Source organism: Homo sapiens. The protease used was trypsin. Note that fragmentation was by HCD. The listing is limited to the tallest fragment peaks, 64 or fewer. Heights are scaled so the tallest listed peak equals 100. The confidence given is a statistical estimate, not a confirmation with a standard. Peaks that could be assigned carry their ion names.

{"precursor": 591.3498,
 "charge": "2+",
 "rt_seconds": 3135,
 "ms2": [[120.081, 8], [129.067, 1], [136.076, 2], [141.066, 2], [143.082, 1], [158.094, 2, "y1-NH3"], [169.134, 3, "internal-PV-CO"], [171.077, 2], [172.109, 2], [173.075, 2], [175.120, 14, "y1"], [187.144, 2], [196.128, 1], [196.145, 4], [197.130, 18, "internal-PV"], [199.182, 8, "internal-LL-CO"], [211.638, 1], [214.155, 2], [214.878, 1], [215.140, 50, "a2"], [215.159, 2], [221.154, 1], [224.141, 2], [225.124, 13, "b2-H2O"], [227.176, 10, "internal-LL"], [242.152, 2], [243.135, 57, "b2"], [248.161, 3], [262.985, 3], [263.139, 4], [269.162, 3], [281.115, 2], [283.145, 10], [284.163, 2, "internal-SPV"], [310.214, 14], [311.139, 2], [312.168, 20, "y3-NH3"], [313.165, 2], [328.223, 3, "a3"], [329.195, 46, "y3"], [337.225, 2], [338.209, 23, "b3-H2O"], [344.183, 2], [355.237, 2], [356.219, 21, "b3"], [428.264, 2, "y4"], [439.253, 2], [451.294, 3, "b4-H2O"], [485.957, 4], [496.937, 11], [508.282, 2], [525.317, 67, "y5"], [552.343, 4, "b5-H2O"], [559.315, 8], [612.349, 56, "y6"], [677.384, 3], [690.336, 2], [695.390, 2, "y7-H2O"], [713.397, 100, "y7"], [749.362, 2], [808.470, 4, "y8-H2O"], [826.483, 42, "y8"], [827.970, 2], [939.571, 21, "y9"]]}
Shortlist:
* Q(+0.98)LLLTSPVPGR (0.99)
Calculated mass: 1180.6816 Da | Mass error: +2.9 ppm | Matched intensity: 82% | Cleavages seen: 8 of 10 | From protein: S1 RNA-binding domain-containing protein 1 (SRBD1, Q8N5C6) | Protein's organism: Homo sapiens | Observed mass: 1180.685 Da